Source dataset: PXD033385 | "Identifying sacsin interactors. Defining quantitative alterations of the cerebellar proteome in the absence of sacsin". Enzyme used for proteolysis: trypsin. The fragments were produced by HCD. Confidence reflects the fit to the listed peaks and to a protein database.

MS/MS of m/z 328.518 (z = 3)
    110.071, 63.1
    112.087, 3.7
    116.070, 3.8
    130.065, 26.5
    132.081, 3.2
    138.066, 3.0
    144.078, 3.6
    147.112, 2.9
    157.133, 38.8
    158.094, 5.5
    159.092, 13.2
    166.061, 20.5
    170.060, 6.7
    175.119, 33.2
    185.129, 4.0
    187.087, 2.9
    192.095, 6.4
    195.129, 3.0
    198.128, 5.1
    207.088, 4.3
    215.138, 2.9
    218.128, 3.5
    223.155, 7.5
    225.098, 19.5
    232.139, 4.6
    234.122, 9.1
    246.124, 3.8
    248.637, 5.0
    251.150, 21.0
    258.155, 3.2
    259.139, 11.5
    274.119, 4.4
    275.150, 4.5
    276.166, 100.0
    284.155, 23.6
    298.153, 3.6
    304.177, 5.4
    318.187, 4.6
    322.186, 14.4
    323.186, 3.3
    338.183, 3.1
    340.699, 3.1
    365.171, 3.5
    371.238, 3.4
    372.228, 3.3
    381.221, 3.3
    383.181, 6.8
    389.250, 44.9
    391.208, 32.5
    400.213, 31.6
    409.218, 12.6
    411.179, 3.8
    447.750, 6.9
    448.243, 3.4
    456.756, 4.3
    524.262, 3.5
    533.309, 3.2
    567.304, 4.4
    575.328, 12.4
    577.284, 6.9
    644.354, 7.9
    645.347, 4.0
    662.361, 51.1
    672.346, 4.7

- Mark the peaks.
  imm H at 110.071, imm R-NH3 at 112.087, a2 at 157.133, y1-NH3 at 158.094, imm W at 159.092, y1 at 175.119, b2 at 185.129, y3 2+ at 195.129, int(HS-H2O) at 207.088, int(LT) at 215.138, int(IH-CO) at 223.155, int(HS) at 225.098, int(SW-CO) at 246.124, int(IH) at 251.150, y2-H2O at 258.155, y2-NH3 at 259.139, int(SW) at 274.119, y2 at 276.166, b5 2+ at 298.153, b3-H2O at 304.177, b3 at 322.186, int(IHS) at 338.183, y3-H2O at 371.238, a4 at 381.221, y3 at 389.250, b4-H2O at 391.208, y6 2+ at 400.213, b4 at 409.218, int(HSW) at 411.179, y7-H2O 2+ at 447.750, y7-NH3 2+ at 448.243, y7 2+ at 456.756, int(IHSW) at 524.262, y4 at 575.328, b5-H2O at 577.284, y5-H2O at 644.354, y5 at 662.361

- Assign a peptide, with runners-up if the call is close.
  1. AIHSWLTR: high

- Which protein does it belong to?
  Proteasome subunit beta type-4 (PSMB4, P28070, Homo sapiens), residues 132 to 139 (shared; other genes: 1).